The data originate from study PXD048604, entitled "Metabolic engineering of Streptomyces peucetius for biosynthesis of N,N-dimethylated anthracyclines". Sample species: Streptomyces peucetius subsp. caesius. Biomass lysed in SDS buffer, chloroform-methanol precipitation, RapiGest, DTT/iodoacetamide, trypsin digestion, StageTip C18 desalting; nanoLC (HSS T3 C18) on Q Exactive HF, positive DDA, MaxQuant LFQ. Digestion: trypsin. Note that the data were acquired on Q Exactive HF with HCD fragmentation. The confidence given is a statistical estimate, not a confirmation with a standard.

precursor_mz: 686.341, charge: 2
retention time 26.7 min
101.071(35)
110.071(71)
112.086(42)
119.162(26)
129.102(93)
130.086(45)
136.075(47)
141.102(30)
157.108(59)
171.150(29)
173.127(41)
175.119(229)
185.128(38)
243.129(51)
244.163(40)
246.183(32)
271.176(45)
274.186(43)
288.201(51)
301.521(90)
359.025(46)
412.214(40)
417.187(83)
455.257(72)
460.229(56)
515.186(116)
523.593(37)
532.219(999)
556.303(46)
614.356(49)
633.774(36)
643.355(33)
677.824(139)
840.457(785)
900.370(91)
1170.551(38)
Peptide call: RMEDPEAAPSIR
Match confidence: 99%
Competing matches: nothing close
Formula: C56H94N18O20S
Theoretical neutral mass: 1370.6612 Da
Bond coverage: 6 of 11
Observed mass: 1370.667 Da
Order not shown by the fragments: R1-E3, P5-E6, P9-S10
Peak labels: R-NH3 immonium 112.09 | y1-H2O+ 157.11 | y1+ 175.12 | y2-NH3+ 271.18 | y2+ 288.20 | y8-NH3++ 412.21 | b3+ 417.19 | y4-NH3+ 455.26 | b4-NH3+ 515.19 | b4+ 532.22 | y6+ 614.36 | prec-NH3++ 677.82 | y8+ 840.46 | b8+ 900.37